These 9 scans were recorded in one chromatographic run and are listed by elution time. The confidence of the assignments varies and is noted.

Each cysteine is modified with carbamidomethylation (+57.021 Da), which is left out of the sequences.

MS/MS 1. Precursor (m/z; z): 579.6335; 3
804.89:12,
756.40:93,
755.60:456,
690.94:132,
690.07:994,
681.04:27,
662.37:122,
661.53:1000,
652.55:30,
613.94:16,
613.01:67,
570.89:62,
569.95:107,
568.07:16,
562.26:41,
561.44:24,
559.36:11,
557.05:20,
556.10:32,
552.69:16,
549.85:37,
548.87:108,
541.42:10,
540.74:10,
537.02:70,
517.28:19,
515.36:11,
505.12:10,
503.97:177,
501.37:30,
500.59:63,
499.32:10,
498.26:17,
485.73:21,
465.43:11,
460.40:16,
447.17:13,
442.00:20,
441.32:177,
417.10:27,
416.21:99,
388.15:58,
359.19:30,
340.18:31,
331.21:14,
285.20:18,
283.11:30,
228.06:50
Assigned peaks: 228.06 = b3+, 359.19 = b4+, 388.15 = a5+, 416.21 = b5+, 417.10 = b5+ isotope, 441.32 = y14+++, 503.97 = y16+++, 613.01 = y13++, 661.53 = y14++, 690.07 = y15++, 755.60 = y16++
Proposed peptides:
* AGVMGPP(+15.99)GSRGPTGPAGVR (leaning, 65%)

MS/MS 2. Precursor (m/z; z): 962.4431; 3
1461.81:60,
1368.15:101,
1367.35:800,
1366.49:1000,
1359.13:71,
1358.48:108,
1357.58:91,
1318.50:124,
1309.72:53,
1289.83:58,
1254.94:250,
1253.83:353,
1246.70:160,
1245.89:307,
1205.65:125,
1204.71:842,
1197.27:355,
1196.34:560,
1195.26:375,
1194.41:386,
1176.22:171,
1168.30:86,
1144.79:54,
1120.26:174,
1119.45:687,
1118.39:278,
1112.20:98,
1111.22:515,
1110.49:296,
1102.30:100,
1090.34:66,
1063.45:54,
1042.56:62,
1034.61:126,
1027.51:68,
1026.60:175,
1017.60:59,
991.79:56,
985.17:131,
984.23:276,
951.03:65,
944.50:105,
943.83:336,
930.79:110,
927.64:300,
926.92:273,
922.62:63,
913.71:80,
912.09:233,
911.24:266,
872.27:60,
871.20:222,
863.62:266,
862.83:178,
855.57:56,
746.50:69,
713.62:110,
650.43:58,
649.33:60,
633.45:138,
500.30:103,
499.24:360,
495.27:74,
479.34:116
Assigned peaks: 495.27 = b6+, 499.24 = y5+, 500.30 = y5+ isotope, 862.83 = y18++, 871.20 = y9+, 872.27 = y9+ isotope, 911.24 = y30+++, 913.71 = b21-H2O++, 922.62 = b21++, 926.92 = y20++, 943.83 = y31+++, 951.03 = b22++, 984.23 = y21++, 1042.56 = y11+, 1090.34 = b13+, 1110.49 = y24++, 1194.41 = b27++, 1196.34 = y26++, 1245.89 = y27++, 1309.72 = y29++, 1318.50 = b30-H2O++, 1366.49 = y30++
Proposed peptides:
* GPP(+15.99)GAVGNPGVNGAPGEAGRDGNP(+15.99)GSDGPP(+15.99)GR (doubtful, 25%)

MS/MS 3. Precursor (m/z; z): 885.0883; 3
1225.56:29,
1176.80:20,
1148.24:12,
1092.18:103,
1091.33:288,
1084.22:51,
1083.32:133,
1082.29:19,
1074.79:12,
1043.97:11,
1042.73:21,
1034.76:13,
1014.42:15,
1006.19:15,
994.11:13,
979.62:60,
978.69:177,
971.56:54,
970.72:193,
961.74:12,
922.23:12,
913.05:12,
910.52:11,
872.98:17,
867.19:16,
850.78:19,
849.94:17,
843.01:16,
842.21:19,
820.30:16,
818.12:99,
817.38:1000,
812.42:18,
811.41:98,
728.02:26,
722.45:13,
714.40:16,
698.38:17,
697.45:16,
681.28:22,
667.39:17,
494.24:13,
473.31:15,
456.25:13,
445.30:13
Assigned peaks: 681.28 = y15++, 728.02 = y25+++, 811.41 = y9+, 812.42 = y9+ isotope, 817.38 = y28+++, 970.72 = y22++, 1091.33 = y25++, 1225.56 = y28++
Proposed peptides:
* GFPGNP(+15.99)GAP(+15.99)GSPGPAGHQGAVGSP(+15.99)GPAGPR (doubtful, 15%)
* GFPGNP(+15.99)GAPGSP(+15.99)GPAGHQGAVGSP(+15.99)GPAGPR (doubtful, 10%)
These differ only in where the modification sits.

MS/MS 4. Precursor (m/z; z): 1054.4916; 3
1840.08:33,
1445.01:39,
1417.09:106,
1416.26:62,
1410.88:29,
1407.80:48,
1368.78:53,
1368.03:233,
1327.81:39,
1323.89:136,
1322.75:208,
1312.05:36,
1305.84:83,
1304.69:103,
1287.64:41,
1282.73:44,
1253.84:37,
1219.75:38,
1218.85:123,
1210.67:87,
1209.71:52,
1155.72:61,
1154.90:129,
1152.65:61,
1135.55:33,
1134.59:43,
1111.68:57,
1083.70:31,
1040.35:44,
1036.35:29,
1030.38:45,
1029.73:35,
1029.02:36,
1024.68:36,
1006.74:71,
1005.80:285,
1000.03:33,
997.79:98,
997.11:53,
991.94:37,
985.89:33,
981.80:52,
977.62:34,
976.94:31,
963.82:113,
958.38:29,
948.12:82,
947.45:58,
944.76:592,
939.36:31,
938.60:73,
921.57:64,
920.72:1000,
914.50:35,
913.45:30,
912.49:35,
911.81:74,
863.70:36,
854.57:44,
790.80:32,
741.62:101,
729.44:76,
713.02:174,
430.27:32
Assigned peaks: 430.27 = y4+, 713.02 = y14++, 729.44 = y7+, 741.62 = y15++, 854.57 = b9+, 914.50 = y9+, 920.72 = y19++, 944.76 = y29+++, 963.82 = y30+++, 1005.80 = y21++, 1024.68 = b11+, 1134.59 = b12-H2O+, 1152.65 = b12+, 1154.90 = y24++, 1209.71 = b13+, 1218.85 = y25++, 1282.73 = y26++, 1304.69 = b14-H2O+, 1305.84 = b14-H2O+ isotope, 1322.75 = b14+, 1323.89 = b14+ isotope, 1327.81 = y13+, 1368.03 = y28++, 1416.26 = y29++, 1445.01 = y30++, 1840.08 = y19+
Proposed peptides:
* GDTGPP(+15.99)GQQGLQGLP(+15.99)GTSGPP(+15.99)GENGKP(+15.99)GEP(+15.99)GP(+15.99)K (leaning, 70%)

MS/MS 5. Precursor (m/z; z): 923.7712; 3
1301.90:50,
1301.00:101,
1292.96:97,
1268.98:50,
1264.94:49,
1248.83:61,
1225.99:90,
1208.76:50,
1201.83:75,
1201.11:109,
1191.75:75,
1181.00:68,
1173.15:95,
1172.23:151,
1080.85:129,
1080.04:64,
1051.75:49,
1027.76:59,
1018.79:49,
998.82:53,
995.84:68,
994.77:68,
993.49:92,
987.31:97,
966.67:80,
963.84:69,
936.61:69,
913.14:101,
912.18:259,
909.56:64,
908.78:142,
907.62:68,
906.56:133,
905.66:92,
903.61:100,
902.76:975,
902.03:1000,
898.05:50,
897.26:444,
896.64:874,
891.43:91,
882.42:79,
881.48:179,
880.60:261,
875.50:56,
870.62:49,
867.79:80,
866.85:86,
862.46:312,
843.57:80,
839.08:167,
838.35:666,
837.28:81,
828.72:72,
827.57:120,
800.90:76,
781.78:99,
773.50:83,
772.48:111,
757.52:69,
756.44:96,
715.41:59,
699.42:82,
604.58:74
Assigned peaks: none made
Proposed peptides: no confident match

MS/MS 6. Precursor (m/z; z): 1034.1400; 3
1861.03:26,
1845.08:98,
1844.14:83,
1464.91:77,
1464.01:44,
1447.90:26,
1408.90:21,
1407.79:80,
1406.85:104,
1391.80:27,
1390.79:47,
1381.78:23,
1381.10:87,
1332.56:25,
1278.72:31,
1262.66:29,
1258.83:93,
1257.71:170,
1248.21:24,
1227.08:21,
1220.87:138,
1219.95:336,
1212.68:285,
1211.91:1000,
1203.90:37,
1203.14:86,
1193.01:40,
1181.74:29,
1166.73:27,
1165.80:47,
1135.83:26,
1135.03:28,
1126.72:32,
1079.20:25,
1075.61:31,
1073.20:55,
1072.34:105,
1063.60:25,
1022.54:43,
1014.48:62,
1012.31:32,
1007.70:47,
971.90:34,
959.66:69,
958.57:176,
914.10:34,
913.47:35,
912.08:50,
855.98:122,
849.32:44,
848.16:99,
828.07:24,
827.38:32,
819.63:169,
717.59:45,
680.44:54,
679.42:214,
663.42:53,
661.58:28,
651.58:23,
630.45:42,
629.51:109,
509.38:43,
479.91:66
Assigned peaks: 479.91 = y10++, 629.51 = y13++, 679.42 = b8+, 680.44 = b8+ isotope, 717.59 = y7+, 819.63 = y17++, 848.16 = y18++, 912.08 = y19++, 958.57 = y10+, 959.66 = y10+ isotope, 1007.70 = b22++, 1072.34 = b23++, 1211.91 = y25++, 1257.71 = y13+, 1258.83 = y13+ isotope, 1278.72 = b14+, 1381.10 = y29++, 1406.85 = b15+, 1407.79 = b15+ isotope, 1844.14 = b20+, 1845.08 = b20+ isotope
Proposed peptides:
* GLP(+15.99)GPP(+15.99)GAP(+15.99)GPQGFQGPPGEP(+15.99)GEP(+15.99)GASGPM(+15.99)GPR (doubtful, 15%)
* GLP(+15.99)GPP(+15.99)GAP(+15.99)GPQGFQGPPGEP(+15.99)GEP(+15.99)GASGP(+15.99)MGPR (doubtful, 10%)
* GLP(+15.99)GPP(+15.99)GAP(+15.99)GPQGFQGPPGEP(+15.99)GEP(+15.99)GASGPMGP(+15.99)R (doubtful, 10%)
These differ only in where the modification sits.

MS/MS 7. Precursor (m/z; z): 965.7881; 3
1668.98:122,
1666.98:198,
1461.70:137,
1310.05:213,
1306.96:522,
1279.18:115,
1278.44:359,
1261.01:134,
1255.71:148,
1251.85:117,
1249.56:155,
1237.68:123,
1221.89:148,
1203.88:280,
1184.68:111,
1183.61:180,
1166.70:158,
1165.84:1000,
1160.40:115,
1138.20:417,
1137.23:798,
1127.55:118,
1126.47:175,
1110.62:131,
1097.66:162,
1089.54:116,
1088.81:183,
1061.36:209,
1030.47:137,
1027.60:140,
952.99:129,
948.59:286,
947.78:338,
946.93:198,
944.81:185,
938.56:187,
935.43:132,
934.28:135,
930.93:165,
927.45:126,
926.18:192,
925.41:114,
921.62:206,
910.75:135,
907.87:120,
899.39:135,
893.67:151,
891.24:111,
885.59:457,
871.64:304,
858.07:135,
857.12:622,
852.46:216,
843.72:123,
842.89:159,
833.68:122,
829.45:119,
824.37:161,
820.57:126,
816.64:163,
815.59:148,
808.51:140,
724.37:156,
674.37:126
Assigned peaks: 808.51 = y14++, 824.37 = b18++, 857.12 = y15++, 871.64 = y25+++, 885.59 = y16++, 1027.60 = b11+, 1088.81 = y20++, 1089.54 = b22++, 1126.47 = b12+, 1127.55 = b12+ isotope, 1137.23 = y21++, 1165.84 = y22++, 1183.61 = b13+, 1184.68 = b13+ isotope, 1203.88 = b24++, 1249.56 = y10+, 1278.44 = y24++, 1306.96 = y25++, 1310.05 = b26++, 1461.70 = y12+
Proposed peptides:
* GPEGPQGPP(+15.99)GHVGPPGPDECEILDIVMK (leaning, 70%)

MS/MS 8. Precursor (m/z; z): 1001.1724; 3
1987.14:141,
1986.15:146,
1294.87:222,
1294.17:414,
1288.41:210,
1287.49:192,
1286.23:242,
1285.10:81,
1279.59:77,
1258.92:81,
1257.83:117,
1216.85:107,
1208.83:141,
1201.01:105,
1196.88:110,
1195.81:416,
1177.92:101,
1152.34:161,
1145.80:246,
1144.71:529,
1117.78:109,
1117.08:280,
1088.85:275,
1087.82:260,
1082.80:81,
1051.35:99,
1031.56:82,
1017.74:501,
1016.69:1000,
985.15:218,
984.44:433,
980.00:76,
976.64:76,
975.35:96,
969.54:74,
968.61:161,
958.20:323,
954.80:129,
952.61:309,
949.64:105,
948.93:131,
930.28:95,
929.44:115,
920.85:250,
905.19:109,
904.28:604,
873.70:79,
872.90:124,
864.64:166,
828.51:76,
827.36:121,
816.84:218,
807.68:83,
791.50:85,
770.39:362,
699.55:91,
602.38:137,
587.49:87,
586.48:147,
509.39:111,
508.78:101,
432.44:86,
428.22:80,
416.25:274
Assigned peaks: 416.25 = y4+, 428.22 = b5+, 586.48 = y6+, 699.55 = y7+, 770.39 = b9+, 807.68 = b19-H2O++, 816.84 = b19++, 827.36 = b10+ or y17++, 872.90 = b20++, 904.28 = y19++, 920.85 = b21-H2O++, 929.44 = b21++, 954.80 = y20++, 958.20 = b22++, 984.44 = b23-H2O++, 1016.69 = y10+, 1017.74 = y10+ isotope, 1087.82 = y11+, 1117.08 = y24++, 1144.71 = y12+, 1145.80 = y12+ isotope, 1152.34 = y25++ or b26++, 1195.81 = b14+, 1196.88 = b14+ isotope, 1208.83 = b27++, 1257.83 = y13+, 1258.92 = y13+ isotope, 1279.59 = y28-NH3++, 1986.15 = b23+, 1987.14 = b23+ isotope
Proposed peptides:
* GPSGEP(+15.99)GTAGPP(+15.99)GTPGPQGILGAP(+15.99)GFLGLPGSR (doubtful, 25%)
* GPSGEP(+15.99)GTAGP(+15.99)PGTPGPQGILGAP(+15.99)GFLGLPGSR (doubtful, 10%)
These differ only in where the modification sits.

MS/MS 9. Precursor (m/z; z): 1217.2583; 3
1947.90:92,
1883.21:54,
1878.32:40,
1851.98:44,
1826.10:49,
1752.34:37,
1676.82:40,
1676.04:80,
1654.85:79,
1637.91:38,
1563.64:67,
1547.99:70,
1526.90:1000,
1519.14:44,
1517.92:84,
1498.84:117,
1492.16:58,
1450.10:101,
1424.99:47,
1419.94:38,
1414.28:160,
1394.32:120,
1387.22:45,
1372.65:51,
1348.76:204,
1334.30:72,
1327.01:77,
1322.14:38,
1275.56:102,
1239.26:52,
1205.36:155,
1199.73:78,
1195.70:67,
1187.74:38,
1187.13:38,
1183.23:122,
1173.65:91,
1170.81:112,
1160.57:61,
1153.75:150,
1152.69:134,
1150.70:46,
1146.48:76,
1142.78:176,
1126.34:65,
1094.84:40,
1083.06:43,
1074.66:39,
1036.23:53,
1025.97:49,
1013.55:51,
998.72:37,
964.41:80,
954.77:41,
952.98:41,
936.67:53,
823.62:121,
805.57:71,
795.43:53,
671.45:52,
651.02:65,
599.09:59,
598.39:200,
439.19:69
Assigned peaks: none made
Proposed peptides: no reliable match

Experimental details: Organism(s): Sus scrofa domesticus. Conditions of this sample: material: decellularized breast fatty tissue extracellular matrix. Peptides were generated by digestion with trypsin. Spectrometer: LTQ Orbitrap Elite. Fragment m/z values are accurate only to about 0.5.